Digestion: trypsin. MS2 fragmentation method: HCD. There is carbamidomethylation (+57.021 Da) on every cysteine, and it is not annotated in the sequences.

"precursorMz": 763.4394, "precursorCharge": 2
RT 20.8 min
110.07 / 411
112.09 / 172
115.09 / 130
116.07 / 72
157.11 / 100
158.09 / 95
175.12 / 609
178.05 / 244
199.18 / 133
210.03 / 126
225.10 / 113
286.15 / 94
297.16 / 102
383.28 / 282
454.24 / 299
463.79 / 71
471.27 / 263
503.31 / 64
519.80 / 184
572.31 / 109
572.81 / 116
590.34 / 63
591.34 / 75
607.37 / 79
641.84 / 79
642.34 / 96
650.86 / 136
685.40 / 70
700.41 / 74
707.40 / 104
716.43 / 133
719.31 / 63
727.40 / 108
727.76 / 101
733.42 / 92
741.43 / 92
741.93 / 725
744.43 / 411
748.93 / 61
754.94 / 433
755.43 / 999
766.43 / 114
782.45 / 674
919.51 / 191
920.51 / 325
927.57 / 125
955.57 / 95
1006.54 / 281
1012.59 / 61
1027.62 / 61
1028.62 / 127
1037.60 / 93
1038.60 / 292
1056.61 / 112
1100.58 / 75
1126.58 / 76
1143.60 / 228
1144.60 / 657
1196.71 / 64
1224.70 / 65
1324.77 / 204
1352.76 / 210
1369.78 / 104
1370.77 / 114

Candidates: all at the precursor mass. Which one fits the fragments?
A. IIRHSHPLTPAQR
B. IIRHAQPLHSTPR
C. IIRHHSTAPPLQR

Selected: A, IIRHSHPLTPAQR. The b and y ion matches total 11 for A, 5 for B and 7 for C.

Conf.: 0.99
Interpreted peaks:
  110.07 Imm-H
  112.09 Imm-R-17
  157.11 y1-18
  158.09 y1-17
  175.12 y1
  199.18 a2
  225.10 int HS
  286.15 y2-17
  297.16 int PAQ
  383.28 b3
  454.24 y4-17
  471.27 y4
  503.31 b4-17
  572.31 y5
  590.34 b5-17
  607.37 b5
  641.84 y11-17^2+
  642.34 y11-17^2+ M+1
  685.40 y6
  716.43 a6
  727.40 b6-17
  744.43 b6
  782.45 y7
  919.51 y8
  1006.54 y9
  1037.60 b9-18
  1126.58 y10-17
  1143.60 y10